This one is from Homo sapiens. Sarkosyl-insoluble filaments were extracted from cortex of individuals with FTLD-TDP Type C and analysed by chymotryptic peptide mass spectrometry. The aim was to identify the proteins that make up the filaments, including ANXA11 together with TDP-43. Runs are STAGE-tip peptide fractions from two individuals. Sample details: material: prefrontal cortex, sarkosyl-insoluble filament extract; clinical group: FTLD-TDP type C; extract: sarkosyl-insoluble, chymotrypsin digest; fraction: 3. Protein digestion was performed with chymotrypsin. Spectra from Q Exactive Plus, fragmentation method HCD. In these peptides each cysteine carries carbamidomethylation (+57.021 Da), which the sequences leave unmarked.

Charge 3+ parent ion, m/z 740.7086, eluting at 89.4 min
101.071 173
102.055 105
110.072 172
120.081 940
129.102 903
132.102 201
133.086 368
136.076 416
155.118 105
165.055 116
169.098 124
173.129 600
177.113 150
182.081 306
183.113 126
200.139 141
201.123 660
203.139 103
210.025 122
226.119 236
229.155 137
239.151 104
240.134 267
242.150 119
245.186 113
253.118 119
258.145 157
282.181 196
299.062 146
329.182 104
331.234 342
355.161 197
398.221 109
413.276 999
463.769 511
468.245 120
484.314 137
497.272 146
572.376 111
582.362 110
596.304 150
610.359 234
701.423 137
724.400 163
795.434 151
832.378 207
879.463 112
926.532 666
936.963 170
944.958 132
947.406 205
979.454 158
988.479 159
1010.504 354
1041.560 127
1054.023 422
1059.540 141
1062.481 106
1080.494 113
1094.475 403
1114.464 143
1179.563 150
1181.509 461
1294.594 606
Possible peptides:
1) ISFDTDRSGTVDPQELQKAL, probability 99%
Modified residues: none
Chemical formula: C95H154N26O35
Theoretical neutral mass: 2219.1070 Da
Intensity explained: 53%
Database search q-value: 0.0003
Precursor neutral mass: 2219.104 Da
Annotation: {"132.102": "y1", "203.139": "y2", "331.234": "y3", "572.376": "y5", "701.423": "y6", "926.532": "y8", "463.769": "y8^2", "1041.560": "y9", "879.463": "y16^2", "936.963": "y17^2", "1010.504": "y18^2", "1054.023": "y19^2", "201.123": "b2", "979.454": "b9", "1080.494": "b10", "1179.563": "b11", "1294.594": "b12", "183.113": "b2-18", "1062.481": "b10-18", "173.129": "a2", "200.139": "int KA", "226.119": "int PQ", "240.134": "int GTV-18", "242.150": "int LQ", "258.145": "int GTV", "355.161": "int PQE", "468.245": "int PQEL", "596.304": "int PQELQ", "724.400": "int PQELQK", "101.071": "imm(Q)", "102.055": "imm(E)", "120.081": "imm(F)"}